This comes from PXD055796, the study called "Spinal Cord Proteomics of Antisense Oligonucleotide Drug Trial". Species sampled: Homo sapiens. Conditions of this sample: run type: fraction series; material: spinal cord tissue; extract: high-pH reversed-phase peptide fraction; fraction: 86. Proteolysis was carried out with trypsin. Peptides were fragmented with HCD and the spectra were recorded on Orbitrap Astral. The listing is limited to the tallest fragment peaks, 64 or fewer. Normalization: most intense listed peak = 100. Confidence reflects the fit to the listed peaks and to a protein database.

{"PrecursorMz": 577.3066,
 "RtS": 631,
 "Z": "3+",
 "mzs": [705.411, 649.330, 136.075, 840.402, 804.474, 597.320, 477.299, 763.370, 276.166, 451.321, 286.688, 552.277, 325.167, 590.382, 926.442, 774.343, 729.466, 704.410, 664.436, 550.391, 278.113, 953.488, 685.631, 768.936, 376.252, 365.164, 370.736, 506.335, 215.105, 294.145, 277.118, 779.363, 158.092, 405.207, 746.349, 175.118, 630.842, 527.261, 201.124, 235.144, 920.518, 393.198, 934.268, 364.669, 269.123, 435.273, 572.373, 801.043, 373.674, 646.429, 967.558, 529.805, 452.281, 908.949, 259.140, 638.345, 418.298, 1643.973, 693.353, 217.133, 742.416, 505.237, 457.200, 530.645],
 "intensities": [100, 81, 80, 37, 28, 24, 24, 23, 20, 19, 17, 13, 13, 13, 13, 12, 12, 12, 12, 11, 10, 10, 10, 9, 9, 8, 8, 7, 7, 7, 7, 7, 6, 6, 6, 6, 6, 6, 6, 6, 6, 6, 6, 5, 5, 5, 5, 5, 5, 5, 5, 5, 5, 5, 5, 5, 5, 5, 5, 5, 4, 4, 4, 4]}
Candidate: [+304.2071]-ATLDVYNPFETR
Reliability: firm
Mods: a TMTpro tag on the N-terminus | Error: -1.6 ppm | Intensity explained: 57% | Bond coverage: 11 of 11 | Protein: Secretory carrier-associated membrane protein 3 (SCAMP3, O14828) | Protein's organism: Homo sapiens
Annotated peaks: {"y1 +R": 175.118, "y2 +T": 276.166, "y3 +E": 405.207, "y4 +F": 552.277, "y5 +P": 649.330, "y5++": 325.167, "y6 +N": 763.370, "y7 +Y": 926.442, "b1 +[+304.2071]-A": 376.252, "b2 +T": 477.299, "b3 +L": 590.382, "b4 +D": 705.411, "b5 +V": 804.474, "y1-NH3": 158.092, "y2-NH3": 259.140, "y6-NH3": 746.349, "y6-NH3++": 373.674, "b3-H2O": 572.373, "internal FE": 277.118, "internal YN": 278.113, "imm Y": 136.075}